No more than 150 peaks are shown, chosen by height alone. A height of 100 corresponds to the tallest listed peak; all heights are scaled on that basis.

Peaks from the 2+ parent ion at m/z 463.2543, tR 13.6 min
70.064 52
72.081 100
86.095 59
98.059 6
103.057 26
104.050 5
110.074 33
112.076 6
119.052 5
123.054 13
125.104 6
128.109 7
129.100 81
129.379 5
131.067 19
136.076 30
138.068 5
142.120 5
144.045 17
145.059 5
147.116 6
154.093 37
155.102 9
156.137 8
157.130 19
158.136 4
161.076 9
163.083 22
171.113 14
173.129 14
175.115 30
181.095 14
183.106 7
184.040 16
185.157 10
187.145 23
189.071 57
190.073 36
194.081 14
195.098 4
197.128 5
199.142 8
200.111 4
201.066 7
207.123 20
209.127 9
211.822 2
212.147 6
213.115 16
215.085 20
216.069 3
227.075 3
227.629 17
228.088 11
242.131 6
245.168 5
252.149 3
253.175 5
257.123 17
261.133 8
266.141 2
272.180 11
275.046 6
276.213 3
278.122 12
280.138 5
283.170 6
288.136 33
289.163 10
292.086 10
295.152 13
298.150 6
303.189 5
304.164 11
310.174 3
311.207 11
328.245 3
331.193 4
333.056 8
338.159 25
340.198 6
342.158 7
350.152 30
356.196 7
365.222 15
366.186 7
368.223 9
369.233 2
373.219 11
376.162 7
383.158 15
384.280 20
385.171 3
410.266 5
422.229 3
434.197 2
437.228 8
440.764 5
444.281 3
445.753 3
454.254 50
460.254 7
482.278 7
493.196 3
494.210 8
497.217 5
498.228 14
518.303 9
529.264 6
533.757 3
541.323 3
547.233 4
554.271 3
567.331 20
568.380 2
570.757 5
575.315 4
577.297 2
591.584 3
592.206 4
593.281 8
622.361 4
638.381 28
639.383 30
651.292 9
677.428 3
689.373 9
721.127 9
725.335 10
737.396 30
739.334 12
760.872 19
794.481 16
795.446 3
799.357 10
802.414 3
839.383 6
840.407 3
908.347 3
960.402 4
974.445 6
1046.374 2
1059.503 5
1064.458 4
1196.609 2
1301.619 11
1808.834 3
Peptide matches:
* MGVAIAAHR 99%
Modified residues: none
Molecular formula: C39H68N14O10S
Monoisotopic mass: 924.4964 Da
Error: -2.5 ppm
Bonds covered: 6 of 8
Protein: Uncharacterized protein LOC102654799 (LOC102654799, A0A7M7MWM1)
Position in protein: 98-106
Protein's organism: Apis mellifera
Specificity: one end was not made by the enzyme
Residues whose order the peaks leave open: A6-H8
Fragment ions: 72.081 immonium V, 86.095 immonium L/I, 104.050 immonium M, 110.074 immonium H, 161.076 a2, 175.115 y1, 189.071 b2, 227.629 y4^2+, 280.138 int AAH, 288.136 b3, 295.152 y2-NH3, 366.186 y3-NH3, 369.233 y7^2+, 437.228 y4-NH3, 454.254 y4, 567.331 y5, 638.381 y6, 794.481 y8

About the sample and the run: Sample source (organism): Apis mellifera. Semen from mature males pooled, sperm pelleted by repeated centrifugation in Hayes solution; trypsin digestion; MudPIT: strong cation exchange then C18 reverse-phase HPLC on Agilent QTOF; 2D PAGE spots on C18 with Agilent ion trap. Sample details: material: sperm; time: adult male, 2-3 weeks after emergence; method: MudPIT, strong cation exchange then C18, Agilent QTOF. Digest: trypsin.